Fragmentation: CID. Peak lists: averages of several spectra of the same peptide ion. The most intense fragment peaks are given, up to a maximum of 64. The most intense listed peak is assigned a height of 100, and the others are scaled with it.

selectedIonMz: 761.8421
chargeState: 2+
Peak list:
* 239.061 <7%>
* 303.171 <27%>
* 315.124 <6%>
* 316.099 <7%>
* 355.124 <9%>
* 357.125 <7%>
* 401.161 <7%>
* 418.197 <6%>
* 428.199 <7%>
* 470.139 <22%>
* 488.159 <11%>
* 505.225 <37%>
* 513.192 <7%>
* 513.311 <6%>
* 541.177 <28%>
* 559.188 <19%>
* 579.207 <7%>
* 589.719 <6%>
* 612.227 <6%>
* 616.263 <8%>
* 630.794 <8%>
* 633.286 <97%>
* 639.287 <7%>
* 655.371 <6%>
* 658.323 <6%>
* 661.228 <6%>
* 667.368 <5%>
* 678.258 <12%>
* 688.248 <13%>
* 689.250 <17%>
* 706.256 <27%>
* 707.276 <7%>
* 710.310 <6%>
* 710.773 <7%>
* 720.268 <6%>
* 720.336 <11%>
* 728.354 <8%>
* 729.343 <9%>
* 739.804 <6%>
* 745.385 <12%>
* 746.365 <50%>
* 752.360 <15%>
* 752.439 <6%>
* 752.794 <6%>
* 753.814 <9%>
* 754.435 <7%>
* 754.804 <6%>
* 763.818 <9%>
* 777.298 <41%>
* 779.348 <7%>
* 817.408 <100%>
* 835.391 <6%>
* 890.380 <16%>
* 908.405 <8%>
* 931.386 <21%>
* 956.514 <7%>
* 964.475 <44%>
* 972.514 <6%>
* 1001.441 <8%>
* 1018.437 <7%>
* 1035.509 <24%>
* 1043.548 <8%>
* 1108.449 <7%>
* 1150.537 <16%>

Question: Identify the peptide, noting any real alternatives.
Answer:
#1 EDQDAFAIQSN[Deamidated]QR, 90%
#2 EDQDAFAIQSNQ[Deamidated]R, 5%
These differ only in where the modification sits.

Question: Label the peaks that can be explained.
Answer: {"y2": 303.17, "int(QDA)": 315.12, "b3-H2O": 355.12, "y3": 418.20, "b4-H2O": 470.14, "b4": 488.16, "y4": 505.23, "b5-H2O": 541.18, "b5": 559.19, "y5-NH3": 616.26, "y11-H2O²⁺": 630.79, "y5": 633.29, "a6": 678.26, "b6-H2O": 688.25, "b6": 706.26, "y6-H2O": 728.35, "y6-NH3": 729.34, "y6": 746.37, "b7": 777.30, "y7": 817.41, "b8": 890.38, "y8": 964.48, "b9": 1018.44, "y9": 1035.51, "y10": 1150.54}

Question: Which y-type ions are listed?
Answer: y2, y3, y4, y5, y6, y7, y8, y9 and y10.